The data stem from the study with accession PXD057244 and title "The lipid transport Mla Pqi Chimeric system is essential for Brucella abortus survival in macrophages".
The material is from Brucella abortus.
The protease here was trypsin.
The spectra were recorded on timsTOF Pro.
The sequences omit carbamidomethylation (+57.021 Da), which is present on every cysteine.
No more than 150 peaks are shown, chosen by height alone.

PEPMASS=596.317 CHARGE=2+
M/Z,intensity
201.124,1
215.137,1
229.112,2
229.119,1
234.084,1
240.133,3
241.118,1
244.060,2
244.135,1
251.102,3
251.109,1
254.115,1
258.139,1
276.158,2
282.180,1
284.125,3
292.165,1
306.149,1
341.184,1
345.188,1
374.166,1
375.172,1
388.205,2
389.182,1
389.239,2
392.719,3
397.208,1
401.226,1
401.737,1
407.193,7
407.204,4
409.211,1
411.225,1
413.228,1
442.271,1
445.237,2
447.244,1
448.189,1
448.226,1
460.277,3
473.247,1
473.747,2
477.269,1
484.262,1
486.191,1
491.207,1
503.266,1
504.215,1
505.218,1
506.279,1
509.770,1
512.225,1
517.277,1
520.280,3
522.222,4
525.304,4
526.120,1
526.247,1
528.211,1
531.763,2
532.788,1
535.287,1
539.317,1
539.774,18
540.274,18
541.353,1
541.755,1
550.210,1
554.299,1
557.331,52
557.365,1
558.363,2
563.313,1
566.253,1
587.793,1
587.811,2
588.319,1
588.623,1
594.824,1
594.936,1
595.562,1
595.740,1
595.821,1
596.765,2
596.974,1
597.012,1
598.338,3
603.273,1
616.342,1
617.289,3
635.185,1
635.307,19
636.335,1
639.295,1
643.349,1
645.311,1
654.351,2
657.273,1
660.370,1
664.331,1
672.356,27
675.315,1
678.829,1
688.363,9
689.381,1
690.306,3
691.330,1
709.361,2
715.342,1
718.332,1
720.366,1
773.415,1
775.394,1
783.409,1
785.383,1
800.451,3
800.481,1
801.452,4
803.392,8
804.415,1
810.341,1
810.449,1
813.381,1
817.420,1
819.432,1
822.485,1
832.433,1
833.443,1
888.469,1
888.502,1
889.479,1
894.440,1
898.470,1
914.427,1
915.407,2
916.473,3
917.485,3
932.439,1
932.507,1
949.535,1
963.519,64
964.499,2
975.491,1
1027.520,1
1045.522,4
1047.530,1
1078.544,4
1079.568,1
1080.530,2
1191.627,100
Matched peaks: 201.124 a2, 229.119 b2, 276.158 y2, 282.180 internal-PAI, 284.125 internal-DPA, 292.165 internal-YK, 341.184 internal-KDP, 374.166 b3-H2O, 389.239 y3, 397.208 internal-DPAI, 407.193 internal-DYK, 411.225 internal-PAIE, 442.271 y4-H2O, 460.277 y4, 473.747 y8-NH3 2+, 520.280 b4, 522.222 internal-DYKD, 539.317 y5-H2O, 539.774 y9 2+, 540.274 y9 2+ M+1, 557.331 y5, 587.811 precursor-NH3 2+, 617.289 b5-H2O, 635.307 b5, 654.351 y6-H2O, 672.356 y6, 715.342 b6-NH3, 785.383 b7-H2O, 800.451 y7, 803.392 b7, 898.470 b8-H2O, 916.473 b8, 963.519 y8, 1027.520 b9-H2O, 1045.522 b9, 1078.544 y9, 1191.627 precursor
Match: IDYKDPAIEK
Chance of being right: 0.99
Alternatives: none close
PTMs: none; Elemental formula: C54H86N12O18; Monoisotopic mass: 1190.6183 Da; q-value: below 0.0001; Taxon: Brucella abortus; Observed mass: 1190.619 Da